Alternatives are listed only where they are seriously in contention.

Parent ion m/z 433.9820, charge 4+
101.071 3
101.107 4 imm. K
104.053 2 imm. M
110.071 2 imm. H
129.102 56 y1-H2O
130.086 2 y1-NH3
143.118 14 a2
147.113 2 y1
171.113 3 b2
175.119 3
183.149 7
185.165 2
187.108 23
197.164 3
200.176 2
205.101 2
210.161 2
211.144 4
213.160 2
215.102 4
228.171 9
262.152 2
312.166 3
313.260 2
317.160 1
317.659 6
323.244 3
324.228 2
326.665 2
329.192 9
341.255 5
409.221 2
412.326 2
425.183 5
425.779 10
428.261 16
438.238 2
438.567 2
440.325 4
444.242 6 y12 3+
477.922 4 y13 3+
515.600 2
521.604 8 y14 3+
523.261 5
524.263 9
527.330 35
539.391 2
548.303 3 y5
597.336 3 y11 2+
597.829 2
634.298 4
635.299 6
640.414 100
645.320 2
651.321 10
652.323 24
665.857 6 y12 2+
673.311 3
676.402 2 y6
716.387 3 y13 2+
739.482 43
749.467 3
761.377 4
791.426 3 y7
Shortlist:
* AVMTHGFVVDKDTGKK 90%
Error: +0.6 ppm
Intensity explained: 24%
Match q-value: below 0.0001
Species: Akkermansia muciniphila
Observed mass: 1731.899 Da
Stretches of unproven order: A1-V2, G6-V9, D12-K15
Another precursor seems to contribute: KVIVVPGR, charge 2, m/z 434.29; its peaks: 175.119 (y1), 228.171 (b2), 329.192 (y3), 341.255 (b3), 428.261 (y4), 440.325 (b4), 527.330 (y5), 539.391 (b5), 640.414 (y6), 739.482 (y7)

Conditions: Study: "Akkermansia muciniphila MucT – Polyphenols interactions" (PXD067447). Derived from Akkermansia muciniphila ATCC BAA-835. Experimental condition: strain: MucT (ATCC BAA-835); material: cells; medium: basal medium; treatment: vehicle control; time: 12 h. The protease used was trypsin. Instrument = Orbitrap Exploris 480; fragmentation = HCD.